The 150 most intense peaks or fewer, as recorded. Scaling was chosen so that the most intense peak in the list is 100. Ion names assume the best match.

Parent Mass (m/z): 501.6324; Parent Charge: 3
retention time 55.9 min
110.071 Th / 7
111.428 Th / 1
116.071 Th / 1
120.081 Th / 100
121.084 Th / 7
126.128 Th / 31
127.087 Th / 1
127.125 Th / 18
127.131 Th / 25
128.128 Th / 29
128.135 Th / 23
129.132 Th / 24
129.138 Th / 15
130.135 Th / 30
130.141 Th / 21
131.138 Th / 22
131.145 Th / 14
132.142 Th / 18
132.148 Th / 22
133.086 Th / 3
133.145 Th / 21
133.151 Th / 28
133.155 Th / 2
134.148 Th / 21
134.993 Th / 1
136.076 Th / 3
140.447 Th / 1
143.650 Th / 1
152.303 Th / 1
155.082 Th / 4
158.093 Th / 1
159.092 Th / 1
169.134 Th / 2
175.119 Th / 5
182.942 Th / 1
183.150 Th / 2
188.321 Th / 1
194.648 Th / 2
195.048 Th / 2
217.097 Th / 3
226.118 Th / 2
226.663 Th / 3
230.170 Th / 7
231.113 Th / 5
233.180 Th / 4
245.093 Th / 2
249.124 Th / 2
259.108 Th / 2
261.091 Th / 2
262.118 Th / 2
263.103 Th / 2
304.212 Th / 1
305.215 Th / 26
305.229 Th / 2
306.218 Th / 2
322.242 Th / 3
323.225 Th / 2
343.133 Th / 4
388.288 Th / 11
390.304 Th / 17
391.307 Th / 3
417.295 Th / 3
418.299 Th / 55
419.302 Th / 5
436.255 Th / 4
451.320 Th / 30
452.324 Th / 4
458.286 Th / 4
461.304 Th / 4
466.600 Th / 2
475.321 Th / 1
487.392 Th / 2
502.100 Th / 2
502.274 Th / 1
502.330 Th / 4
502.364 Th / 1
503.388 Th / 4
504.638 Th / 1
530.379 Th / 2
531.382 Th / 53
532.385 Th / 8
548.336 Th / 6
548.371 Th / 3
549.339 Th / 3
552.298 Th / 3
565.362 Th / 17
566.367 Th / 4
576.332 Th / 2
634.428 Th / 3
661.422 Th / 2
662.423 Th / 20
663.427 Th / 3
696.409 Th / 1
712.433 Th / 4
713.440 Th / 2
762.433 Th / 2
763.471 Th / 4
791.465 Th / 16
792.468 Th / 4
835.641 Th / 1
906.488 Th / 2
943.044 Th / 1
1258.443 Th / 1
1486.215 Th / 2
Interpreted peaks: 451.320 y1 +K(tmtpro), 565.362 y2 +N, 712.433 y3 +F, 418.299 b1 +(tmtpro)-I, 531.382 b2 +L, 662.423 b3 +M, 791.465 b4 +E, 548.336 y2-NH3, 390.304 a1, 503.388 a2, 634.428 a3, 763.471 a4, 261.091 internal ME, 262.118 internal FN, 120.081 immonium F, 305.215 cleaved tag, 126.128 tag reporter, 127.125 tag reporter, 127.131 tag reporter, 128.128 tag reporter, 128.135 tag reporter, 129.132 tag reporter, 129.138 tag reporter, 130.135 tag reporter, 130.141 tag reporter, 131.138 tag reporter, 131.145 tag reporter, 132.142 tag reporter, 132.148 tag reporter, 133.145 tag reporter, 133.151 tag reporter, 133.155 tag reporter, 134.148 tag reporter, 121.084 immonium F isotope, 306.218 cleaved tag isotope, 391.307 a1 isotope, 419.302 b1 isotope, 452.324 y1 isotope, 532.385 b2 isotope, 549.339 y2-NH3 isotope, 566.367 y2 isotope, 663.427 b3 isotope, 713.440 y3 isotope, 792.468 b4 isotope
Best candidate: (tmtpro)-ILMEFNK(tmtpro) - almost certain, 98%
Calculated monoisotopic mass: 1501.8824 Da; Precursor error: -4.6 ppm; Explained intensity: 84%; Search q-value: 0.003; From protein: Structural maintenance of chromosomes protein 3 (SMC3, Q9UQE7); Location: 572-578; Order not shown by the fragments: none

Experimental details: Species of origin: Homo sapiens. Sample conditions: strain: LNCaP; material: nuclear lysate. Proteins were digested with trypsin. Measured on Orbitrap Exploris 480 (HCD).